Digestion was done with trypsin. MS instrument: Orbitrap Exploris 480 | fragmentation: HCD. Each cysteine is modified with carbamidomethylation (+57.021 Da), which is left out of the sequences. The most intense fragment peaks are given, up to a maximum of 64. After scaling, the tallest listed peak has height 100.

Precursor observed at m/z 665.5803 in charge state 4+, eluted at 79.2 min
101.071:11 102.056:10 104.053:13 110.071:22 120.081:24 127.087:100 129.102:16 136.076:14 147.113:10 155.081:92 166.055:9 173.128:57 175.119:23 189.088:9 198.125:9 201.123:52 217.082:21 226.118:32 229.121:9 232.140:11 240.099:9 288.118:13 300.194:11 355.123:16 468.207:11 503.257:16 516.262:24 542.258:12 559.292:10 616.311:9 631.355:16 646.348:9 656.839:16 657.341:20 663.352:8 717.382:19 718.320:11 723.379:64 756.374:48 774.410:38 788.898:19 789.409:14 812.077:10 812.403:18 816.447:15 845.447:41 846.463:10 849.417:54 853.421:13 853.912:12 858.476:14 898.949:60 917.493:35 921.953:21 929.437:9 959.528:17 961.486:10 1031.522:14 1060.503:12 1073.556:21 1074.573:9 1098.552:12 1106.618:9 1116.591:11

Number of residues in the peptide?
24 residues in total.

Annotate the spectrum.
175.119 -> y1+; 503.257 -> y4+; 631.355 -> y5+; 858.476 -> y7+; 959.528 -> y8+; 646.348 -> y11++; 723.379 -> y13++; 788.898 -> y14++; 853.421 -> y15++; 921.953 -> y16++; 155.081 -> b2+; 226.118 -> b3+; 542.258 -> b10++; 127.087 -> a2+; 198.125 -> a3+; 288.118 -> internal ASE; 101.071 -> immonium Q; 102.056 -> immonium E; 104.053 -> immonium M; 110.071 -> immonium H; 120.081 -> immonium F; 136.076 -> immonium Y

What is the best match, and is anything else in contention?
GPASEVYLHEMPGGQFTNLKEQAR (prob. 0.99)